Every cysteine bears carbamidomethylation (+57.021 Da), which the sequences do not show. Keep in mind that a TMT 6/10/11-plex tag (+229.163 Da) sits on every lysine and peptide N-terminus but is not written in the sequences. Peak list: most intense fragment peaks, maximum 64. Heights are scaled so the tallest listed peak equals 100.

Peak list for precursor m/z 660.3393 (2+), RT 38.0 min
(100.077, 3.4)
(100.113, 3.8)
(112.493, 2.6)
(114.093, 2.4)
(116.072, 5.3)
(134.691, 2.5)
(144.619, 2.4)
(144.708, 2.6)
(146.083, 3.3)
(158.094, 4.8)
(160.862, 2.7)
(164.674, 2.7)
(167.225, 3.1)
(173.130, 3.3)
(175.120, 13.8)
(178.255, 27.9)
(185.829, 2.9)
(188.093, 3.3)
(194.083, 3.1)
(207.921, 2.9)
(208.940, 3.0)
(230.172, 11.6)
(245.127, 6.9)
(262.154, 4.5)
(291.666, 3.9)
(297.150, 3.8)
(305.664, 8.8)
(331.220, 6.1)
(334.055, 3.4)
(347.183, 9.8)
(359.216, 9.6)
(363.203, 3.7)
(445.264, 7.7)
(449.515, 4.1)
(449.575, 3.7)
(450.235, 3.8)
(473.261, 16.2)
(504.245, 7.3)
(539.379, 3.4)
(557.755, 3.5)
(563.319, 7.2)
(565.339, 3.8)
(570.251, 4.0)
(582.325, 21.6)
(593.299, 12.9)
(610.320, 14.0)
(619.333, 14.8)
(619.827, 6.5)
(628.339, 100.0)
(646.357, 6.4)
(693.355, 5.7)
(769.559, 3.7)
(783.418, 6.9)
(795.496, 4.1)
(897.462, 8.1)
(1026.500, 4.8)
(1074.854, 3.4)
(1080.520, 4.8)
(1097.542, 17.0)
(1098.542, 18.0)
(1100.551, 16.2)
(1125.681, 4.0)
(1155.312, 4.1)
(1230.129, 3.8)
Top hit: ENHM[Oxidation]LSTSR (confidence 99%)
Modified residues: oxidation on M4; Monoisotopic mass: 1318.6502 Da; Precursor error: +10.5 ppm; Organism: Desulfitobacterium hafniense; Measured neutral mass: 1318.664 Da
Assigned peaks: parent-CH4SO^2+ 628.339; a3 582.325; b2 473.261; b3 610.320; y1 175.120; b3-NH3 593.299; tag ion 230.172; b1 359.216; y8-CH4SO 897.462; a2 445.264; y5 563.319; y7-CH4SO 783.418; y2-NH3 245.127; y6-CH4SO 646.357; a1 331.220; b4-CH4SO 693.355; y1-NH3 158.094; y2 262.154; y4 450.235; y3 363.203

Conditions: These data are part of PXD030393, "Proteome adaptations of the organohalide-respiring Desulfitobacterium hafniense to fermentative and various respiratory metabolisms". The sample material stems from Desulfitobacterium hafniense DCB-2. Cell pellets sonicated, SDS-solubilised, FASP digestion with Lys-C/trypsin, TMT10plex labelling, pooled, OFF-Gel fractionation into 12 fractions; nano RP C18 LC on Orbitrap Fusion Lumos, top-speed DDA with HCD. The proteins were cleaved with trypsin. Acquisition details: instrument Orbitrap Fusion Lumos, fragmentation HCD.